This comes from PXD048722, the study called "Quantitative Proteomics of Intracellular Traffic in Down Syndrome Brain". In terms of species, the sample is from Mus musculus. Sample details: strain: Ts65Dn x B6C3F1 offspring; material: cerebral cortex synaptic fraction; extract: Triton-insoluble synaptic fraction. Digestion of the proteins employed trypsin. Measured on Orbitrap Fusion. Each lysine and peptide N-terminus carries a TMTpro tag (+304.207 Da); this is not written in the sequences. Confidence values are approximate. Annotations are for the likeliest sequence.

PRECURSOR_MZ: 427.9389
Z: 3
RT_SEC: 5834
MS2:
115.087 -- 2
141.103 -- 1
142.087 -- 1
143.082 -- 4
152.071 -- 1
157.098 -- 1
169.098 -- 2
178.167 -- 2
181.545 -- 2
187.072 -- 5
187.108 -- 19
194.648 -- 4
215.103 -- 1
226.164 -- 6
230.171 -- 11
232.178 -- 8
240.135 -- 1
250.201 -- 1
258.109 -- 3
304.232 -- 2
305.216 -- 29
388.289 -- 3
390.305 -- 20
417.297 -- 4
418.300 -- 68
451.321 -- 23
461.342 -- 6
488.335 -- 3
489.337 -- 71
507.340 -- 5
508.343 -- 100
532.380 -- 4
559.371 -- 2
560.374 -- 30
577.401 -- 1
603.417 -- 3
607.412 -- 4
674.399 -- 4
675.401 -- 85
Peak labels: 451.321 y1 +K, 226.164 y1^2, 508.343 y2 +G, 607.412 y3 +V, 418.300 b1 +L, 489.337 b2 +A, 560.374 b3 +A, 675.401 b4 +D, 390.305 a1, 461.342 a2, 532.380 a3, 115.087 int. AA-CO, 143.082 int. AA, 157.098 int. VG, 187.072 int. AD, 187.108 int. DV-CO, 215.103 int. DV, 258.109 int. AAD, 305.216 tag ion
Assignment: LAADVGK [99%]
Modified residues: only the fixed ones; Theoretical neutral mass: 1280.7949 Da; Explained intensity: 89%; Bonds covered: 6 of 6; Neutral mass: 1280.795 Da; Stretches of unproven order: none